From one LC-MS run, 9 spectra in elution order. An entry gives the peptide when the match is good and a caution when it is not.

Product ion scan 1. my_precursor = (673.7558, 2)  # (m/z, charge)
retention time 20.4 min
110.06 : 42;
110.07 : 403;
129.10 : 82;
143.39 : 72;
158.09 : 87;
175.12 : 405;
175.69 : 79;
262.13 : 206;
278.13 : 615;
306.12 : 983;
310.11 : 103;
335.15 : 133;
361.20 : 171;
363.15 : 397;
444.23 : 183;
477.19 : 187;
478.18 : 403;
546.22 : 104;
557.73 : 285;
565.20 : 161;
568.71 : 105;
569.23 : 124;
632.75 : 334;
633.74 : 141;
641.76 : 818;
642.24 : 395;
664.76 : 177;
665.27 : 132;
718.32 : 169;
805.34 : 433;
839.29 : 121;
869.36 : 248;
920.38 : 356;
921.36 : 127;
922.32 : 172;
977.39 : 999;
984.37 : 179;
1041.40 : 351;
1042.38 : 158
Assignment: none found

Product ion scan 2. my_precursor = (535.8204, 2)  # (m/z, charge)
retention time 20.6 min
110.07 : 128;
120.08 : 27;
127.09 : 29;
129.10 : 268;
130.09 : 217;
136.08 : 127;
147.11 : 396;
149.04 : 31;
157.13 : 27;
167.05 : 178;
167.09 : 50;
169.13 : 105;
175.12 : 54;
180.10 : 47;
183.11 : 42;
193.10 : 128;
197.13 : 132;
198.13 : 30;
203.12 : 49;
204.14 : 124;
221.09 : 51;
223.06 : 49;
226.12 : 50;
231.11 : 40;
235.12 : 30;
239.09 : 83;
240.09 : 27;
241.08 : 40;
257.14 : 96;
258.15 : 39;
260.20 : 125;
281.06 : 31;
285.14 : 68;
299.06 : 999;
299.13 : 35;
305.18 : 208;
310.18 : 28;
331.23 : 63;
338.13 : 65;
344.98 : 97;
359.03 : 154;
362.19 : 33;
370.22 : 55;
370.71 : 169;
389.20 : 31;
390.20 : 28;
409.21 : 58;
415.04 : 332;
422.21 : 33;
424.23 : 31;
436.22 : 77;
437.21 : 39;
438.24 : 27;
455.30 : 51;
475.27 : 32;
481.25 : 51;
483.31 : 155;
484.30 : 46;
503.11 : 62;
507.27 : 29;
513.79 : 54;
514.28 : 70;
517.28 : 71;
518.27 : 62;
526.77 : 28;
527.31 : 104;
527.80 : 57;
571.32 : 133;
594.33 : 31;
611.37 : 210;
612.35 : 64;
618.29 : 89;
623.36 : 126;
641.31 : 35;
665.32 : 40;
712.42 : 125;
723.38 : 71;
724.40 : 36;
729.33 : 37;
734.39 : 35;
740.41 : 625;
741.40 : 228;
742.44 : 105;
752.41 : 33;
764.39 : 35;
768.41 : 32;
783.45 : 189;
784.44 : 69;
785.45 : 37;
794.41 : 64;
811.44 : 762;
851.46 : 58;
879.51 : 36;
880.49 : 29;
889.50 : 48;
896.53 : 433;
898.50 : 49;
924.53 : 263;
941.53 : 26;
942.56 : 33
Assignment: RVNIQEAIK
Conf.: fairly confident
Assigned peaks: 147.11 = y1 +K, 260.20 = y2 +I, 331.23 = y3 +A, 370.22 = b3 +RVN, 483.31 = b4 +I, 611.37 = b5 +Q, 740.41 = b6 +E, 370.71 = b6++, 811.44 = b7 +A, 924.53 = b8 +I, 129.10 = y1-H2O, 130.09 = y1-NH3, 723.38 = b6-NH3, 362.19 = b6-NH3++, 794.41 = b7-NH3, 712.42 = a6, 783.45 = a7, 896.53 = a8, 527.31 = p-NH3++

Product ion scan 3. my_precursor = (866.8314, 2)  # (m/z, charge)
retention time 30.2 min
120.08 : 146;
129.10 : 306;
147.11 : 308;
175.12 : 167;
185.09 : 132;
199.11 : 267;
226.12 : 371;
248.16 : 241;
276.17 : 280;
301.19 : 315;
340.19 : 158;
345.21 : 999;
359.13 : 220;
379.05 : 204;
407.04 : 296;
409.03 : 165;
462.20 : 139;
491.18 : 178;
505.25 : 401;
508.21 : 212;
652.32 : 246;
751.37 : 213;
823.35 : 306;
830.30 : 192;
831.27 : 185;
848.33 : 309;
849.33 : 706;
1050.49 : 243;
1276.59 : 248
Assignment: no reliable match

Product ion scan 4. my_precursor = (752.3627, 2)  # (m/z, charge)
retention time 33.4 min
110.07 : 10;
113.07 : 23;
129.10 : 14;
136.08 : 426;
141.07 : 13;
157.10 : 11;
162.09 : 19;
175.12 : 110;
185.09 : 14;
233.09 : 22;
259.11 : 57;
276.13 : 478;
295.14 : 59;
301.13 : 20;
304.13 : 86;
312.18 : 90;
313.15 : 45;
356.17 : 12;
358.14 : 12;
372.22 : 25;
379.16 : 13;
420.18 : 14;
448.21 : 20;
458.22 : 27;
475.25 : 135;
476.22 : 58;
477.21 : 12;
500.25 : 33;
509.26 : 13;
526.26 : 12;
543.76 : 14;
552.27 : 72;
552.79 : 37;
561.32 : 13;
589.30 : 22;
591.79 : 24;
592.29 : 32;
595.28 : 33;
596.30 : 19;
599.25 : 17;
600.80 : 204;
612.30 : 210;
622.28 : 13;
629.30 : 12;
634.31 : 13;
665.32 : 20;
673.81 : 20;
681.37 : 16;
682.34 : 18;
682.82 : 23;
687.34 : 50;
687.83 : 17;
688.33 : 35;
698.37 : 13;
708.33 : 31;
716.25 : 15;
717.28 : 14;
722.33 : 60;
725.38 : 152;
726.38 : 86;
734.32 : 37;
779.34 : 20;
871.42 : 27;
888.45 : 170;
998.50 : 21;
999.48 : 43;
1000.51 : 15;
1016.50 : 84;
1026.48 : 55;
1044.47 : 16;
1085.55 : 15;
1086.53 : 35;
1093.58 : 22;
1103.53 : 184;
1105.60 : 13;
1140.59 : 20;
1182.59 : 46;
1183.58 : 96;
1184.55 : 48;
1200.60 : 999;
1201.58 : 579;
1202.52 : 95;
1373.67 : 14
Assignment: no confident match

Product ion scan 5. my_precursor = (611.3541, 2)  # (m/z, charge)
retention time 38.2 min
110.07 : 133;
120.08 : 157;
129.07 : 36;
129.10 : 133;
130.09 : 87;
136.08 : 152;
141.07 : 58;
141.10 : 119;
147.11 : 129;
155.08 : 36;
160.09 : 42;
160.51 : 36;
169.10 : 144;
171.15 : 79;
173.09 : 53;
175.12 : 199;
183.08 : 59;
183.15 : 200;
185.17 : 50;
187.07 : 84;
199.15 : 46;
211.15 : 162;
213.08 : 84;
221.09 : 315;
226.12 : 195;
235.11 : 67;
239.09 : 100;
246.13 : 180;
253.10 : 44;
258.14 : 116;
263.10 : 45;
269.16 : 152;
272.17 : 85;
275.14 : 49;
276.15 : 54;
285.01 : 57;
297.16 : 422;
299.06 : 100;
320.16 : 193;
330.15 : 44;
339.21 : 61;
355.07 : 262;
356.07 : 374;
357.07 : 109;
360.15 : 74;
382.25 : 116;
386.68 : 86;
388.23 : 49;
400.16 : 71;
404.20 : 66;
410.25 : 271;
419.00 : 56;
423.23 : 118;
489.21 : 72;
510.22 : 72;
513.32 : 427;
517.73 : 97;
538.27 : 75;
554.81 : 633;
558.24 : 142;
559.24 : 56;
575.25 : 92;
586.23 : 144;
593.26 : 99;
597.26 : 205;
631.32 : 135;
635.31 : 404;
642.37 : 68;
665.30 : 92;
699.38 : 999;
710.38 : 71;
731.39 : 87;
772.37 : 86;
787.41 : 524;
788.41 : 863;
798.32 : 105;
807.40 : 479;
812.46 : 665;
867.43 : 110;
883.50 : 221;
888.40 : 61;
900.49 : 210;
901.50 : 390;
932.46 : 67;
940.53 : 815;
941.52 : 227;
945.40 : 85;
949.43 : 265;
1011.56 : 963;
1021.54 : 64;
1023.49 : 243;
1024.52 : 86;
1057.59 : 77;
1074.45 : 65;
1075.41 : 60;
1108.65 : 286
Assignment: unassigned

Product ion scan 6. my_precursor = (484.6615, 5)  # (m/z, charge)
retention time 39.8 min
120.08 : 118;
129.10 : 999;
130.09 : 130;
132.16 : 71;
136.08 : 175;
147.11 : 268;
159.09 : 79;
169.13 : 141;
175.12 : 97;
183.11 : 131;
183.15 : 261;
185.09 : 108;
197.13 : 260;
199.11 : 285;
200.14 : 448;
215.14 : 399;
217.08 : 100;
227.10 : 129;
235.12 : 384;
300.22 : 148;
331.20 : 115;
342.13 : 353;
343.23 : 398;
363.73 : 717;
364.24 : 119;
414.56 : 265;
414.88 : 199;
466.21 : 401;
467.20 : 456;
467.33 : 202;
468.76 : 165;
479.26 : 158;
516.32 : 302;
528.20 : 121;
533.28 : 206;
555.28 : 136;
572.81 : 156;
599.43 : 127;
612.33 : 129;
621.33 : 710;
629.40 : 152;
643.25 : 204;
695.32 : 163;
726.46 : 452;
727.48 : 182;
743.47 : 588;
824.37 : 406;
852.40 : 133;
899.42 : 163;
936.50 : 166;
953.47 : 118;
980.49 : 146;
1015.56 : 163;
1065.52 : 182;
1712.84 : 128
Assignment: LKPHLMSEEIPEDWDKKPVK
Conf.: fairly confident
Assigned peaks: 147.11 = y1 +K, 343.23 = y3 +PV, 599.43 = y5 +KK, 300.22 = y5++, 1015.56 = y8 +DWD, 572.81 = y9++ +E, 621.33 = y10++ +P, 414.56 = y10+++, 197.13 = b5+++, 936.50 = b8 +MSE, 468.76 = b8++, 1065.52 = b9 +E, 533.28 = b9++, 129.10 = y1-H2O, 130.09 = y1-NH3, 612.33 = y10-H2O++, 342.13 = int(PED), 695.32 = int(PHLMSE), 159.09 = W immonium

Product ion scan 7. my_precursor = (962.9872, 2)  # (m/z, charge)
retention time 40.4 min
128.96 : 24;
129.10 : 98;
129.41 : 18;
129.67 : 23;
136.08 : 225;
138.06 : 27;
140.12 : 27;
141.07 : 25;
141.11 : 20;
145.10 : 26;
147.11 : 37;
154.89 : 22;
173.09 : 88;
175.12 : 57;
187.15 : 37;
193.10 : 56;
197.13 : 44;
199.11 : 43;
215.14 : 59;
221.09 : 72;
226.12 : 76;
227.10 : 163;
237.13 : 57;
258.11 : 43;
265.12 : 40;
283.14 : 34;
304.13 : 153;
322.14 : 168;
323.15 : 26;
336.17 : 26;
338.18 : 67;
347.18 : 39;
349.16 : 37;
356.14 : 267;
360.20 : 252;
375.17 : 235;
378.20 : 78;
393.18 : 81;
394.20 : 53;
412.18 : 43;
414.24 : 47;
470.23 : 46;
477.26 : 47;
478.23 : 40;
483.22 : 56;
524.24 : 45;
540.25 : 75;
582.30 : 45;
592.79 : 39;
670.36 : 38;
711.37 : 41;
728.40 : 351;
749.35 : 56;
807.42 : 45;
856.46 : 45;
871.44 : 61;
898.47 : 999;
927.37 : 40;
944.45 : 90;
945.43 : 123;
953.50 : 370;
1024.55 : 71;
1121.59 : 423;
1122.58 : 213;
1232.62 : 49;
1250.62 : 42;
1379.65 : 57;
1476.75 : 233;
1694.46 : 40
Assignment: LTYAPEEPAPQPNAEAVK
Conf.: confident
Assigned peaks: 147.11 = y1 +K, 728.40 = y7, 856.46 = y8 +Q, 953.50 = y9 +P, 477.26 = y9++, 1024.55 = y10 +A, 1121.59 = y11 +P, 1250.62 = y12 +E, 1476.75 = y14 +PE, 215.14 = b2 +LT, 378.20 = b3 +Y, 129.10 = y1-H2O, 711.37 = y7-NH3, 1232.62 = y12-H2O, 197.13 = b2-H2O, 360.20 = b3-H2O, 187.15 = a2, 283.14 = int(PNA), 356.14 = int(PEE), 483.22 = int(PNAEA), 136.08 = Y immonium

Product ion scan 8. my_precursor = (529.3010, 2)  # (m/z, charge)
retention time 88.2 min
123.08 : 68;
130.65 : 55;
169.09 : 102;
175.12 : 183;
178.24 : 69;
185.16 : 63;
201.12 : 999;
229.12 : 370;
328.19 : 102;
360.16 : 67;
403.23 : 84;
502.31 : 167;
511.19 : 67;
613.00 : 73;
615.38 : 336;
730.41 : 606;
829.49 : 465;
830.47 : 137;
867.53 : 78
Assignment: DIVDLVLDR
Conf.: fairly confident
Assigned peaks: 175.12 = y1 +R, 403.23 = y3 +LD, 502.31 = y4 +V, 615.38 = y5 +L, 730.41 = y6 +D, 829.49 = y7 +V, 229.12 = b2 +DI, 201.12 = a2

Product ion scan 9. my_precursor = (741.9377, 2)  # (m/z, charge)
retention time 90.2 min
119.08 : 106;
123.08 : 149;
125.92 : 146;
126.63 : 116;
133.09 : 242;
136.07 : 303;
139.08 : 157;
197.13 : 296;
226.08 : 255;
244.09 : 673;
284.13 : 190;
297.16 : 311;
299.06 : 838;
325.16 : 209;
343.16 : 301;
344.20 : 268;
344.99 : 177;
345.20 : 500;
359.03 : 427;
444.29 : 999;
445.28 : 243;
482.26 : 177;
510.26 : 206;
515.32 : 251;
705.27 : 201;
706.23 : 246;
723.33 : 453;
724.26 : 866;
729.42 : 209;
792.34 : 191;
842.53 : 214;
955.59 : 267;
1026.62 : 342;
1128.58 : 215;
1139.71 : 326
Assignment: unassigned

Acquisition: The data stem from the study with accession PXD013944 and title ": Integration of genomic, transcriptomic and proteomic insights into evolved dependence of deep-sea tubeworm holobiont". Metaproteomic profiling of the symbiont-bearing trophosome of a methane-seep tubeworm, integrated with symbiont genome and holobiont transcriptome data, to study host-symbiont interdependence. Trophosome tissue from three individuals served as replicates; there are no experimental treatment groups. Sample conditions: organism: Paraescarpia echinospica with endosymbiont; material: trophosome; setting: deep-sea cold seep. Protease for the digest: trypsin. Spectrometer: LTQ Orbitrap.